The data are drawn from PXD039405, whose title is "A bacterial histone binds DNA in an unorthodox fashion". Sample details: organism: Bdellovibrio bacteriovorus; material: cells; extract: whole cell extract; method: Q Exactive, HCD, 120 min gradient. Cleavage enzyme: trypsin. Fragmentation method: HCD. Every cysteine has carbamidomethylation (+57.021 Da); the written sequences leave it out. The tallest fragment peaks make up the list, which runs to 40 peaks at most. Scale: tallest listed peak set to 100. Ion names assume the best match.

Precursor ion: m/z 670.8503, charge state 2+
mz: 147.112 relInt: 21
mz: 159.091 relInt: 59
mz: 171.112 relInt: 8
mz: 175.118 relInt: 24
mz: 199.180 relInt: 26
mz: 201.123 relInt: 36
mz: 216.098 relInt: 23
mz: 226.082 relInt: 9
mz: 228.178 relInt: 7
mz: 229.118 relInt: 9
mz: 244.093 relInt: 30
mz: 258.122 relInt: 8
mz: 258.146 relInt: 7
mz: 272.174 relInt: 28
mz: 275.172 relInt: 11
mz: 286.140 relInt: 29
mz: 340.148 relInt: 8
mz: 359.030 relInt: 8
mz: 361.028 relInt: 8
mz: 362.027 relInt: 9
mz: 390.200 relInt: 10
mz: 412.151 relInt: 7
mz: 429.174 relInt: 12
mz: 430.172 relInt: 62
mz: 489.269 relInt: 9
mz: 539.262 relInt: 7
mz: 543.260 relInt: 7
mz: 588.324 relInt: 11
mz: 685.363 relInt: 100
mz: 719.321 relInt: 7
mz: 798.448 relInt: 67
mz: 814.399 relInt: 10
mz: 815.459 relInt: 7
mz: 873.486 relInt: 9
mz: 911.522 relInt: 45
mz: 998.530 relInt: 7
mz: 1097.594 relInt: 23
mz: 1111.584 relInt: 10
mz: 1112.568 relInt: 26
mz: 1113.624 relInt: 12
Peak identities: y6 (685.363) | y7 (798.448) | b3 (430.172) | imm. W (159.091) | y8 (911.522) | b2 (244.093) | y1 (175.118) | a2 (216.098) | b2-H2O (226.082) | b4 (543.260)
Possible identities:
* NEWILPGNLER	near certain
Modifications: none
Error: -1.8 ppm
Backbone bonds with an ion: 5 of 10
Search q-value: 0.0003
Organism: Bdellovibrio bacteriovorus
Neutral mass: 1339.686 Da
Residues whose order the peaks leave open: N1-E2, P6-E10
Likely co-fragmented peptide: DLGLQNIVVDQK (2+), giving y1 (147.112) | b2 (229.118) | y2 (275.172) | b3 (286.140) | y3 (390.200) | y4 (489.269) | y7 (815.459) | y10 (1113.624)